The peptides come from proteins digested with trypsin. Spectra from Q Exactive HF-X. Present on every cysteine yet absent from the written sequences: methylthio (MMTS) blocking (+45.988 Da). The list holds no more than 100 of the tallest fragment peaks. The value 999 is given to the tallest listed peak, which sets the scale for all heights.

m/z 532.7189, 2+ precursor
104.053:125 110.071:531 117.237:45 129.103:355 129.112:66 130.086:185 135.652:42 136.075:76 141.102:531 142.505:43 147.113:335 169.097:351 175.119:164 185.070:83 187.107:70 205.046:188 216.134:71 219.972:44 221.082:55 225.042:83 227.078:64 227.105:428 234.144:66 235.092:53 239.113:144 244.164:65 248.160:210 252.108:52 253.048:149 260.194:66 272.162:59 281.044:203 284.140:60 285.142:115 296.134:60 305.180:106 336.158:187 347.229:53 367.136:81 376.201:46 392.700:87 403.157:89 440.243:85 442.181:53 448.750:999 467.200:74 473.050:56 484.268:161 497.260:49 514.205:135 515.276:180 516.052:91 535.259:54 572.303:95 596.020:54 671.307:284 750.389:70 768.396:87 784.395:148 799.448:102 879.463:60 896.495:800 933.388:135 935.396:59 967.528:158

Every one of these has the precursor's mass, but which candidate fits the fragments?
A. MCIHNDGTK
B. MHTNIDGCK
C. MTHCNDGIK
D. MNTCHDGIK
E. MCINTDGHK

The answer is A.

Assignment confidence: near certain
Assigned peaks: immonium H = 110.071 | y1-H2O = 129.103 | y1 = 147.113 | y6 = 671.307 | y2 = 248.160 | b2 = 281.044 | y6^2 = 336.158 | y1-NH3 = 130.086 | a2 = 253.048 | y7 = 784.395 | y8 = 933.388 | immonium M = 104.053 | y3 = 305.180 | y7^2 = 392.700 | internal-HND = 367.136 | y8^2 = 467.200